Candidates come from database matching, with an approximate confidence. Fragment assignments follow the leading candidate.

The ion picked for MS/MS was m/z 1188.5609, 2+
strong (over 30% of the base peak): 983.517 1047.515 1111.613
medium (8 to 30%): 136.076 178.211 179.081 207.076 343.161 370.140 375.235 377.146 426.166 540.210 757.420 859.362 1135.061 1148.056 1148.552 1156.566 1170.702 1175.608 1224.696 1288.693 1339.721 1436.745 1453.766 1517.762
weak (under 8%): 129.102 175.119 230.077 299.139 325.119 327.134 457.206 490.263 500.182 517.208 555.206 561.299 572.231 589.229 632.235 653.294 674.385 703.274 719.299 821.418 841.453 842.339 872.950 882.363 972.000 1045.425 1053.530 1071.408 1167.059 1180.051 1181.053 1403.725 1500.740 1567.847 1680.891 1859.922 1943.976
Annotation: [(175.119, "y1"), (375.235, "y3"), (490.263, "y4"), (561.299, "y5"), (674.385, "y6"), (821.418, "y7"), (1047.515, "y9"), (1175.608, "y10"), (1288.693, "y11"), (1403.725, "y12"), (1517.762, "y13"), (872.950, "y15²⁺"), (1859.922, "y16"), (757.420, "y7-CH4SO"), (983.517, "y9-CH4SO"), (1111.613, "y10-CH4SO"), (1224.696, "y11-CH4SO"), (1339.721, "y12-CH4SO"), (1453.766, "y13-CH4SO"), (1500.740, "y13-NH3"), (1680.891, "y15-CH4SO"), (343.161, "int. DNI"), (377.146, "int. FDN"), (426.166, "int. YFD"), (457.206, "int. DNIN"), (540.210, "int. YFDN"), (136.076, "Y immonium")]
Top hit: (ac)-YYFDNINDIKPEM(ox)LADSIR as its M+1 isotope
Estimated confidence: 60%
Next best: (ac)-YYFDN(deam)INDIKPEM(ox)LADSIR (prob. 30%)
The 1 Da shift has two readings: isotope or deamidation.
Observed mass: 2375.107 Da (M+1 peak)

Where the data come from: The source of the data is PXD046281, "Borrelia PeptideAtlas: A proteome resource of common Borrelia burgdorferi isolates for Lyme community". Material from Borreliella burgdorferi was analysed. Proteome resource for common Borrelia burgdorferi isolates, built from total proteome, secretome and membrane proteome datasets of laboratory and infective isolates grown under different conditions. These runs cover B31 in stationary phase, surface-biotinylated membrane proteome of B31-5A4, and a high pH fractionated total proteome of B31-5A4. Recorded for this sample: run type: fraction series; strain: B31-5A4; extract: total proteome, high pH reversed-phase fractionation; fraction: fraction 2.